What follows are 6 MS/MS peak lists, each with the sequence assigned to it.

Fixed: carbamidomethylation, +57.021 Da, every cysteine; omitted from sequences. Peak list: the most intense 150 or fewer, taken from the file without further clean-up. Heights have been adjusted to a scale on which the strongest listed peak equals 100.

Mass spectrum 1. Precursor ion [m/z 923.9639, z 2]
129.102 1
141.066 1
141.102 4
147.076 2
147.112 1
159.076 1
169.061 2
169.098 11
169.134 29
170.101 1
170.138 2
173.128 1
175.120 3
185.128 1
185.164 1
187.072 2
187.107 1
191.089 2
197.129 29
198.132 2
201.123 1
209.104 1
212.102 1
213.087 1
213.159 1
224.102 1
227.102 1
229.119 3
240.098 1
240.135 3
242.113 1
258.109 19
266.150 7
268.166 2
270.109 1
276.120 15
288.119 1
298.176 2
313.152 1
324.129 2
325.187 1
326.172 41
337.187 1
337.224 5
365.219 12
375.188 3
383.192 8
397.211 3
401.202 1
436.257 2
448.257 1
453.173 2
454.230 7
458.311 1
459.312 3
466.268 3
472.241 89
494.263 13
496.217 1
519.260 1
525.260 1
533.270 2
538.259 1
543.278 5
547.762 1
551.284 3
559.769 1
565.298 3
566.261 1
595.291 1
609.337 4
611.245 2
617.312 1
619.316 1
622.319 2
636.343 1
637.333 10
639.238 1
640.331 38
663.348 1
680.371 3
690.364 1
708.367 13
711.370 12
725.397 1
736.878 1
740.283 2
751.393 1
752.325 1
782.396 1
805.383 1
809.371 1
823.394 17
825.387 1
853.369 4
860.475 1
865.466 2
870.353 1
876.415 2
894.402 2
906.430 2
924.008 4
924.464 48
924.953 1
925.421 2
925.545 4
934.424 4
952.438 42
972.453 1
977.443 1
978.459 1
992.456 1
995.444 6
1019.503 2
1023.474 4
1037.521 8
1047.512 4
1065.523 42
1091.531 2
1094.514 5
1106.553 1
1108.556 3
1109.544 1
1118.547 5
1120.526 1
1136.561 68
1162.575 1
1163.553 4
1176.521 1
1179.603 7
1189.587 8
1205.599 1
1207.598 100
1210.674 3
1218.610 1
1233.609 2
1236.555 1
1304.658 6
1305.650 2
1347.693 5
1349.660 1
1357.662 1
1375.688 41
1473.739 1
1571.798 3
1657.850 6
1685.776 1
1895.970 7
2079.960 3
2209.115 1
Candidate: LVTGEHADEIAAPAPVEGA
Probability: 0.99
Alternatives: none in contention
Protein match: Phosphate-specific transport system accessory protein PhoU (SRIMR7_16395, A0ABY3Z0C0); Specificity: one end was not made by the enzyme
What each peak is:
1207.60 b12
472.24 y5
1136.56 b11
1065.52 b10
952.44 b9
1375.69 b14
326.17 int PVE
640.33 y7
197.13 int PV
169.13 int PV-CO
258.11 y3-H2O
823.39 b8
276.12 y3
494.26 int PAPVE
708.37 b7
365.22 int PAPV
711.37 y8
169.10 int AP
637.33 b6
1037.52 a10
383.19 int PVEG
1189.59 b12-H2O
266.15 int PAP
454.23 y5-H2O
1179.60 a12
1304.66 b13
1347.69 a14
543.28 y6
1118.55 b11-H2O
1047.51 b10-H2O
141.10 int AP-CO
609.34 a6
934.42 b9-H2O
551.28 int PAPVEG
240.14 int AAP
1571.80 b16
229.12 int VE
680.37 a7
397.21 int APVE
375.19 y4
198.13 int PV isotope
622.32 y7-H2O
147.08 y2
169.06 int GE-H2O
533.27 b10²⁺
453.17 int EHAD
268.17 int APV
187.07 int GE
170.14 int PV-CO isotope
324.13 int GEH
213.16 b2
185.16 a2
805.38 b8-H2O
270.11 int TGE-H2O
201.12 int VT
288.12 int TGE
736.88 b15²⁺
595.29 b12-H2O²⁺
337.19 int APAP
690.36 b7-H2O
173.13 int VT-CO
619.32 b6-H2O
209.10 int HA
185.13 int IA
141.07 int TG-H2O
159.08 int TG
170.10 int AP isotope

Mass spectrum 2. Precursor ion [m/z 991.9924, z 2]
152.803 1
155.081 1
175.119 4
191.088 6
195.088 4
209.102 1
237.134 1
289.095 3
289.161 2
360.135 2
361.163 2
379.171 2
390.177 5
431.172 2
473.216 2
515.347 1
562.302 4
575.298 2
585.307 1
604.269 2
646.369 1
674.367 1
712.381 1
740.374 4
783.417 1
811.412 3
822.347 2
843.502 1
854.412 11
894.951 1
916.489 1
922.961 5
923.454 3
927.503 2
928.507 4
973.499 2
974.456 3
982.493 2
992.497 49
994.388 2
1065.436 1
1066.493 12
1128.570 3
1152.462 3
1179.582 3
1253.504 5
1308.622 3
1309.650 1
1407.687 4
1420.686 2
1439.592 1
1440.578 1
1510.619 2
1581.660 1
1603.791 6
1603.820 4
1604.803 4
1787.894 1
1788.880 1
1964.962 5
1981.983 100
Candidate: HGPSPVVELPDHIGEENR isolated at M+1
Probability: 0.99
Alternatives: none in contention
Protein match: Carboxymethylenebutenolidase (clcD, A0ABY3YT36)
What each peak is:
1981.98 p
1066.49 y9
854.41 y7
922.96 y17²⁺
175.12 y1
195.09 b2
1407.69 y12
1603.82 y14
1179.58 y10
1128.57 b11
1308.62 y11
604.27 y5
982.49 p-H2O²⁺
379.17 b4
361.16 b4-H2O
575.30 b6
289.16 y2
646.37 a7
1787.89 y16
916.49 b9
674.37 b7

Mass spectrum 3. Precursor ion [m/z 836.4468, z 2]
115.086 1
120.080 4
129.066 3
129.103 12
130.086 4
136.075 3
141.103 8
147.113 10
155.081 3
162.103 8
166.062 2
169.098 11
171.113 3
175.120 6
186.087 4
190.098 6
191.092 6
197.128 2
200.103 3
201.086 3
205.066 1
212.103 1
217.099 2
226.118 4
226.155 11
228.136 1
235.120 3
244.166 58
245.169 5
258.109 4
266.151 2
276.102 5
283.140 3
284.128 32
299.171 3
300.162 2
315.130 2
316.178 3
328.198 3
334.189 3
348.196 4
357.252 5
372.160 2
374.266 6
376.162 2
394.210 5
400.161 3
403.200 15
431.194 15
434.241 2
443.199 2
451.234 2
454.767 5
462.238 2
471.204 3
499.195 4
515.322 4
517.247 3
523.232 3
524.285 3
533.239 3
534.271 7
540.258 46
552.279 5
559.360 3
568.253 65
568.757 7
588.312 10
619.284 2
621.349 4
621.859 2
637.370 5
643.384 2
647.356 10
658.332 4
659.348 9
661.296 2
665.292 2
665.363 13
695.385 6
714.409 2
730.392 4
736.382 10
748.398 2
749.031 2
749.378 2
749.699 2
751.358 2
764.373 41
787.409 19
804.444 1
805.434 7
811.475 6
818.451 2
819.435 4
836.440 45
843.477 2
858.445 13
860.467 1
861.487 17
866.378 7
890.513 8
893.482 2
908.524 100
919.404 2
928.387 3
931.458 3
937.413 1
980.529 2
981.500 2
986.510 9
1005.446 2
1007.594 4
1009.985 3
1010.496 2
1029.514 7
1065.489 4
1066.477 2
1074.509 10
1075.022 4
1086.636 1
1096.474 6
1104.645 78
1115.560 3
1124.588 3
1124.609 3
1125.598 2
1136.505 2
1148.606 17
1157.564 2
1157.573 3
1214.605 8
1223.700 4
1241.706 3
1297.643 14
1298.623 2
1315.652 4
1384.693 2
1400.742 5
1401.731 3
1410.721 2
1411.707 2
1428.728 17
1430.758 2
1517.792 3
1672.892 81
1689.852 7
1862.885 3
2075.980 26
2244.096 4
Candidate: PADFHPVPPAQGTLPK
Probability: 0.99
Alternatives: none in contention
Protein match: phospholipase C (plcN1, A0ABY3YUT3)
What each peak is:
908.52 y9
1104.65 y11
568.25 b5
244.17 y2
540.26 a5
764.37 b7
284.13 b3
1428.73 b14
431.19 b4
403.20 a4
1297.64 b13-H2O
129.10 y1-H2O
226.16 y2-H2O
169.10 b2
147.11 y1
736.38 a7
1214.61 b12
890.51 y9-H2O
141.10 a2
1029.51 b10
811.48 y8
454.77 y9²⁺
552.28 int PPAQGT
245.17 y2 isotope
394.21 int PPAQ
1400.74 a14
357.25 y3
120.08 imm(F)
1315.65 b13
186.09 int QG
1223.70 y12-H2O
1007.59 y10
658.33 b13²⁺
515.32 y5
621.35 y12²⁺
130.09 y1-NH3
200.10 int AQ
471.20 int ADFH
1157.57 b11
334.19 int HPV
235.12 int HP
400.16 int DFH
1241.71 y12
1298.62 b13-NH3
266.15 int PPA
643.38 y6
714.41 y7
1411.71 b14-NH3
451.23 int PPAQG
197.13 int PV
1410.72 b14-H2O
1086.64 y11-H2O

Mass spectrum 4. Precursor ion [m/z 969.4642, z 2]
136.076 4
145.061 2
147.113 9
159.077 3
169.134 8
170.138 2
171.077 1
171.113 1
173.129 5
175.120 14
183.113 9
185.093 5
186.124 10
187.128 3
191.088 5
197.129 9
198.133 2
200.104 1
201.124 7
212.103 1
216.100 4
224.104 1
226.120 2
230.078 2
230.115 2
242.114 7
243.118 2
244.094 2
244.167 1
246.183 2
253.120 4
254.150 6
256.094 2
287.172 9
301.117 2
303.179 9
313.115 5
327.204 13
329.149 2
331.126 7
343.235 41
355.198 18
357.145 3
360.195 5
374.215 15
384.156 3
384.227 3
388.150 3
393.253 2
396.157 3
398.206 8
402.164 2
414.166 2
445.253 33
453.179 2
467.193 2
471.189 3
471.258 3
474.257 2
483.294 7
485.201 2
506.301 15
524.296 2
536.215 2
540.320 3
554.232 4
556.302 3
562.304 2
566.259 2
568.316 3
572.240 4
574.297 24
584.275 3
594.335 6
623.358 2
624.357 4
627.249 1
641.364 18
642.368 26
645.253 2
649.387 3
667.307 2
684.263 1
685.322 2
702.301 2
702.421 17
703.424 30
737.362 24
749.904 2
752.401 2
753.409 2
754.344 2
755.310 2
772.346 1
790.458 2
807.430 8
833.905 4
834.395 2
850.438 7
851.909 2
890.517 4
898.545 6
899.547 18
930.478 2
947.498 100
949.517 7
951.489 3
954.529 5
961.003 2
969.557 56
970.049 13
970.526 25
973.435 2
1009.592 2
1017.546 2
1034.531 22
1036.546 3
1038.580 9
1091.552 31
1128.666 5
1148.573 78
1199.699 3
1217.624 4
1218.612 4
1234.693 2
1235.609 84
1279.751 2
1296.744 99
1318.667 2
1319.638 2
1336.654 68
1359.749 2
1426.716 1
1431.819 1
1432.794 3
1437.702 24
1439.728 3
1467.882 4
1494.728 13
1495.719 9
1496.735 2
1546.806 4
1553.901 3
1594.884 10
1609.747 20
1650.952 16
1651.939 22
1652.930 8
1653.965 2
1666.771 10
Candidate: LSAGN(deam)GTTSGGSPLYEAAQR
Probability: 0.90
Alternatives: none in contention
Protein match: non-specific serine/threonine protein kinase (SRIMR7_28700, A0ABY3Z7P0)
What each peak is:
947.50 y8
1235.61 y12
1148.57 y11
1336.65 y13
445.25 y4
1091.55 y10
1437.70 y14
737.36 y6
574.30 y5
1034.53 y9
1609.75 y16
355.20 int GSPL
374.22 y3
175.12 y1
1494.73 y15
1666.77 y17
1495.72 y15 isotope
303.18 y2
183.11 b2-H2O
242.11 int GSP
201.12 b2
850.44 y7
331.13 int SAGN(deam)
254.15 b3-H2O
185.09 int SP
173.13 a2
136.08 imm(Y)
216.10 int SAG
159.08 int SA
584.28 b7-H2O
244.09 int AGN(deam)
973.44 b12-H2O
685.32 b8-H2O
301.12 int AGN(deam)G
930.48 y8-NH3
145.06 int SG
230.08 int GN(deam)G
243.12 int GSP isotope
1319.64 y13-NH3
1496.74 y15 2nd isotope
772.35 b9-H2O
244.17 a3
224.10 int GSP-H2O
200.10 int AQ

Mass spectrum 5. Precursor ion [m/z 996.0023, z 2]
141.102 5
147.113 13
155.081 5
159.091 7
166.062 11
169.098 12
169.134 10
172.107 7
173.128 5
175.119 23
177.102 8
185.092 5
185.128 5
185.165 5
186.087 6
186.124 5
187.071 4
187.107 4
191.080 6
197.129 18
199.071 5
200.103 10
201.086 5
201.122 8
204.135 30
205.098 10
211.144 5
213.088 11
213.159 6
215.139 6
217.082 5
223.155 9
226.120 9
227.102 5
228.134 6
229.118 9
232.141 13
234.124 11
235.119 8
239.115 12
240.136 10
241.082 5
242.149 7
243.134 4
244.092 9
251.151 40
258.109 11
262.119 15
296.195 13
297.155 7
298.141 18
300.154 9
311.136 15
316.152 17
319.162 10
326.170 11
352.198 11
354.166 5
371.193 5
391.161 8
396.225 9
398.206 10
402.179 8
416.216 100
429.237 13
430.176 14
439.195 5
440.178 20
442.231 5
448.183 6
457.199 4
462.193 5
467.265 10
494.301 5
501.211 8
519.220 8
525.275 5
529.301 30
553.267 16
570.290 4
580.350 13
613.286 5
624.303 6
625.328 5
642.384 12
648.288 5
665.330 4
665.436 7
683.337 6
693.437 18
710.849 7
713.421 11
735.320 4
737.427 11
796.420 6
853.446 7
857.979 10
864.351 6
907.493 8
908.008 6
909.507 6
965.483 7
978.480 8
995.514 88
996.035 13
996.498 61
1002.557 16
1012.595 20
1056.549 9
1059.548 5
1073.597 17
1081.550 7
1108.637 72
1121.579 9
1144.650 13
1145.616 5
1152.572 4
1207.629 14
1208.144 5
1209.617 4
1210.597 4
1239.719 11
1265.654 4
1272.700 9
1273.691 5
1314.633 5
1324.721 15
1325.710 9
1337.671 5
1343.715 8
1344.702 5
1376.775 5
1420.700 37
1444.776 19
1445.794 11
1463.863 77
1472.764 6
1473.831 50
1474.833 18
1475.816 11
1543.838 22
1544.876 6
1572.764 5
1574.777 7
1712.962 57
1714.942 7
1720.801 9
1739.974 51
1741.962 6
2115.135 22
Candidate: GFGADAFSEPQGLALLPDGK isolated at M+1
Probability: 0.99
Alternatives: none in contention
Protein match: Thiol-disulfide oxidoreductase YkuV (ykuV, A0ABY3Z2H3)
What each peak is:
416.22 y4
1108.64 y11
204.14 y2
529.30 y5
262.12 b3
1324.72 y13
430.18 b5-H2O
580.35 int PQGLAL
147.11 y1
642.38 y6
234.12 a3
258.11 int ADA
326.17 int LPD
713.42 y7
319.16 y3
398.21 y4-H2O
205.10 b2
467.27 int PQGLA
244.09 int GAD
396.23 int PQGL
391.16 int FGAD
519.22 b6
177.10 a2
501.21 b6-H2O
1574.78 b16
242.15 int GLA
448.18 b5
864.35 b9-H2O
186.12 y2-H2O
187.11 y2-NH3

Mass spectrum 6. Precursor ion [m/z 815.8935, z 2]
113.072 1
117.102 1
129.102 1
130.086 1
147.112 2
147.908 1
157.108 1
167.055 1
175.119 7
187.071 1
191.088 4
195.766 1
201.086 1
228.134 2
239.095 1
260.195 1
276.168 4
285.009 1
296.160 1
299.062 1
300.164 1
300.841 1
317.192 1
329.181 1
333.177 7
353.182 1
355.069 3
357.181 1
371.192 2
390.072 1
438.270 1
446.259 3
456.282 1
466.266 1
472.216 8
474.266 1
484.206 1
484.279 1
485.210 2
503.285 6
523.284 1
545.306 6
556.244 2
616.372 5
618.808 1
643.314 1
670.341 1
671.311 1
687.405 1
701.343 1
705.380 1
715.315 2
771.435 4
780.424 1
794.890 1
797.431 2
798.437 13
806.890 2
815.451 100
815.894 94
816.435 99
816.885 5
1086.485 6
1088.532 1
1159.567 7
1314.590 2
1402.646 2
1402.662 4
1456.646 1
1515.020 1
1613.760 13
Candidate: RAEDAQSAAADVEAAR
Probability: 0.85
Alternatives: none in contention
Protein match: Anaerobic benzoate catabolism transcriptional regulator (SRIMR7_18010, A0ABY3Z165)
What each peak is:
815.89 p²⁺
472.22 b4
1159.57 y12
175.12 y1
1086.49 b11
545.31 y5
1314.59 b13
371.19 int VEAA
806.89 p-H2O²⁺
317.19 y3
357.18 b3
157.11 y1-H2O
300.16 y3-NH3
1088.53 y11
1456.65 b15
643.31 y6-NH3
671.31 b6

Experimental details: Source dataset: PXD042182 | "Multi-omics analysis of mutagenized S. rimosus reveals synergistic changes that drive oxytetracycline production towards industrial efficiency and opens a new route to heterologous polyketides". Organism: Streptomyces rimosus subsp. rimosus. The peptides come from proteins digested with trypsin. These spectra were measured on Q Exactive HF. Fragment peaks have been charge-reduced to 1+ wherever their charge could be determined.